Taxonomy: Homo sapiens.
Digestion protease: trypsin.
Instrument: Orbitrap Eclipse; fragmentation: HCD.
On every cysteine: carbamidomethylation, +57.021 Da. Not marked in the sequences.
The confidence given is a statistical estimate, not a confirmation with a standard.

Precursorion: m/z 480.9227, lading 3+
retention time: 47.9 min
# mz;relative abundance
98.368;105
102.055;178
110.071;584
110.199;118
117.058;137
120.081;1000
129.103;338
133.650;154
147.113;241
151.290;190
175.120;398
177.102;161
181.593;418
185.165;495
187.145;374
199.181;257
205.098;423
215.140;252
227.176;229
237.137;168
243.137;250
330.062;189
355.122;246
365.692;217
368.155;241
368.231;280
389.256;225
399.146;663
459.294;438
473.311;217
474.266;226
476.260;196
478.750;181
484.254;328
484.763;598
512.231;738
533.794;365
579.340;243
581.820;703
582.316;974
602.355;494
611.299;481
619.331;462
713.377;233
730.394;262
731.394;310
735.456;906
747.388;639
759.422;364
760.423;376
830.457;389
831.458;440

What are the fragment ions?
y1 +K 147.113; y4 +NIV 473.311; y5 +E 602.355; y6 +E 731.394; y7 +V 830.457; b3 +CTH 399.146; b4 +L 512.231; b5 +V 611.299; y1-H2O 129.103; y6-H2O 713.377; imm. E 102.055; imm. H 110.071

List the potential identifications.
CTHLVVEENIVK (confident)

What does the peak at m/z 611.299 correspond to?
At m/z 611.299 the ion is b5, which denotes the first 5 residues (CTHLV), charge 1+.